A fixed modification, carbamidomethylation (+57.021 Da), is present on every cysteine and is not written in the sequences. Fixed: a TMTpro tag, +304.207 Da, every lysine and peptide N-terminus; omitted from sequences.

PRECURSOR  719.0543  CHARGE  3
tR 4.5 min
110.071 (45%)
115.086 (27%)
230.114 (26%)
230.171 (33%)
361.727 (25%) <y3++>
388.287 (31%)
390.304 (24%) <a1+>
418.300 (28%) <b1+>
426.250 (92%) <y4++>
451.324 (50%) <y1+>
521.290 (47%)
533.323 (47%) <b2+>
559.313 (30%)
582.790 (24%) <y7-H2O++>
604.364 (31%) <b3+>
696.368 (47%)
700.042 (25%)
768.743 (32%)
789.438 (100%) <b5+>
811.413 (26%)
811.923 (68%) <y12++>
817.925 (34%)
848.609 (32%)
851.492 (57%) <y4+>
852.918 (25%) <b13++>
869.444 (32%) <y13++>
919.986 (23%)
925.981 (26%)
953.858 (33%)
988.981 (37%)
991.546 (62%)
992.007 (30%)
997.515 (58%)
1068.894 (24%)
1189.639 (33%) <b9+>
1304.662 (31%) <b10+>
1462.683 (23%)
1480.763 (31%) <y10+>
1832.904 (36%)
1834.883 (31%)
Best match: IN(+0.98)AANIATDDERDK (prob. 0.99)
Error: -0.1 ppm
Backbone bonds with an ion: 9 of 13
Organism: Homo sapiens
Precursor neutral mass: 2154.141 Da

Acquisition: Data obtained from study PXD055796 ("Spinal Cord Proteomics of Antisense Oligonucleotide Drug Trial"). Organism of origin: Homo sapiens. Sample details: run type: fraction series; material: spinal cord tissue; extract: high-pH reversed-phase peptide fraction; fraction: 56. The protease used was trypsin. Acquired on Orbitrap Astral with HCD.